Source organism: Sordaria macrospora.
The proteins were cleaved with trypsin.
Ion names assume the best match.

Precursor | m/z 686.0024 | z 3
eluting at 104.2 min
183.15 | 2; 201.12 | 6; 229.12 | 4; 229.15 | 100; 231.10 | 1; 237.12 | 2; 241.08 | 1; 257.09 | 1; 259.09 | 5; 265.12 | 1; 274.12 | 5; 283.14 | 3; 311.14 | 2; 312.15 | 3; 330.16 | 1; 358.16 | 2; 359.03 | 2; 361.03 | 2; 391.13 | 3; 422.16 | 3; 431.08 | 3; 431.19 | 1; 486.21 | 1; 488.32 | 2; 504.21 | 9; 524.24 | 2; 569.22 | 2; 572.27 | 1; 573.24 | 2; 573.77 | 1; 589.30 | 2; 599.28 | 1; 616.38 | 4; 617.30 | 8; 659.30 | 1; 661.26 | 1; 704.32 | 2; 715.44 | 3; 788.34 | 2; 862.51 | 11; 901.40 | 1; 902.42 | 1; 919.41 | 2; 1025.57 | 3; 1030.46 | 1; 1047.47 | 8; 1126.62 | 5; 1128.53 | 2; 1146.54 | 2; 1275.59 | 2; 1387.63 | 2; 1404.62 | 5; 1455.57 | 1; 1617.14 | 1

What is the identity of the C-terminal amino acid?
Leucine or isoleucine, i.e. L/I.

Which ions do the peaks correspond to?
  229.15 y2 +PL
  274.12 b2 +IC[Carbamidomethyl]
  504.21 b4 +TE
  617.30 b5 +L
  704.32 b6 +S
  919.41 b8 +SQ
  1047.47 b9 +Q
  1146.54 b10 +V
  1275.59 b11 +E
  1404.62 b12 +E
  486.21 b4-H2O
  599.28 b5-H2O
  901.40 b8-H2O
  1030.46 b9-NH3
  1128.53 b10-H2O
  1387.63 b12-NH3
  589.30 a5
  201.12 internal LS
  229.12 internal VE
  231.10 internal TE
  241.08 internal EE-H2O
  259.09 internal EE
  283.14 internal YF-CO
  311.14 internal YF
  312.15 internal ELS-H2O
  330.16 internal ELS
  358.16 internal VEE
  391.13 internal C[Carbamidomethyl]TE
  422.16 internal EEY
  431.19 internal SSQQ
  569.22 internal EEYF

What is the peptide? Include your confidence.
#1 IC[Carbamidomethyl]TELSSQQVEEYFIPL, confident, 99%

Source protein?
Protein phosphatase PP2A regulatory subunit A (SMACR_01919, A0A8S8ZHQ9), residues 116 to 132.

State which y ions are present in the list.
y2.

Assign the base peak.
For m/z 229.15, the assignment is y2: the last 2 residues (PL), charge 1+.

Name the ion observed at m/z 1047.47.
The annotation at m/z 1047.47 is b9, which stands for the first 9 residues (ICTELSSQQ), charge 1+.